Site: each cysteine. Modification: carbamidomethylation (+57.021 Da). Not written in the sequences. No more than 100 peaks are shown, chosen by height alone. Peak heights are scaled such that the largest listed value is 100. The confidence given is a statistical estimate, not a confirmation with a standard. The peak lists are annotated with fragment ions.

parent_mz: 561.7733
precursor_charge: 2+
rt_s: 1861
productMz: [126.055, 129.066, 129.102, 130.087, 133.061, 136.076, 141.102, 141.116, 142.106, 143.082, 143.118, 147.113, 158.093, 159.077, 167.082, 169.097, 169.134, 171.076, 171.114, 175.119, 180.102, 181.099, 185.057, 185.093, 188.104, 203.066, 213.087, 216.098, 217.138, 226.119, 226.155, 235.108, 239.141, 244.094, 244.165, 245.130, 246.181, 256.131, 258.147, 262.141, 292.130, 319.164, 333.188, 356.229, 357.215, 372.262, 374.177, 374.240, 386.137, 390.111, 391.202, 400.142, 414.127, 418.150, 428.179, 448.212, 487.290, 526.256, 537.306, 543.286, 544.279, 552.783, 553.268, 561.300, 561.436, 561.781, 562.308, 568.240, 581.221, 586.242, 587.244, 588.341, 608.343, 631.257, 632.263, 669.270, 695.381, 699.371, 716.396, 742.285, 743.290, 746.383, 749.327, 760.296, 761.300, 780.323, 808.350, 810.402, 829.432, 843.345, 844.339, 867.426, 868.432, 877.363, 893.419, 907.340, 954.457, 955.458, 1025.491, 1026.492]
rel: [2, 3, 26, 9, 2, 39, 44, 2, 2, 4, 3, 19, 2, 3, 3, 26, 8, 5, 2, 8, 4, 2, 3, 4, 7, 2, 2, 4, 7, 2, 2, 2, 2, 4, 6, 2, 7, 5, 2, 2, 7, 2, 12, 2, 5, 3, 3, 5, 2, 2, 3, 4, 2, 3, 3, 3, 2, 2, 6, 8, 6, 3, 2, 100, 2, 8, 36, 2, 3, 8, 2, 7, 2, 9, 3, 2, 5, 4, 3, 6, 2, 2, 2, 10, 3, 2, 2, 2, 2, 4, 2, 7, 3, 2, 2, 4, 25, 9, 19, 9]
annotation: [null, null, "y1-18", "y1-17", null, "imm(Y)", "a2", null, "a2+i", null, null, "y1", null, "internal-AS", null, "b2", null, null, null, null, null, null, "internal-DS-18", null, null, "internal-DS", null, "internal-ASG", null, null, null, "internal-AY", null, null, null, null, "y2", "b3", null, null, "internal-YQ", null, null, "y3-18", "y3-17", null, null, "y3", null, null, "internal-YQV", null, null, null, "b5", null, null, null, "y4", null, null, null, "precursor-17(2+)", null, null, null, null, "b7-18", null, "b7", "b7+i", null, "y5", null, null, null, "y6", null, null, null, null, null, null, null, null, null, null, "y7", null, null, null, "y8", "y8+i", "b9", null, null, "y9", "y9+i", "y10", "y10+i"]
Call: PASGDSAYQVK, probability 0.99
Modifications: none; Calculated mass: 1121.5353 Da; Mass error: -2.9 ppm; Matched intensity: 46%; Bond coverage: 10 of 10; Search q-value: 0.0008; Precursor neutral mass: 1121.532 Da; Stretches of unproven order: none

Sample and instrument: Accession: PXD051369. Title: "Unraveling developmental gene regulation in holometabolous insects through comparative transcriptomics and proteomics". Organism(s): Bombyx mori. The sample: material: whole animal; time: egg, freshly laid (white); stage: egg. Cleaved with trypsin. Setup: Orbitrap Exploris 480, HCD.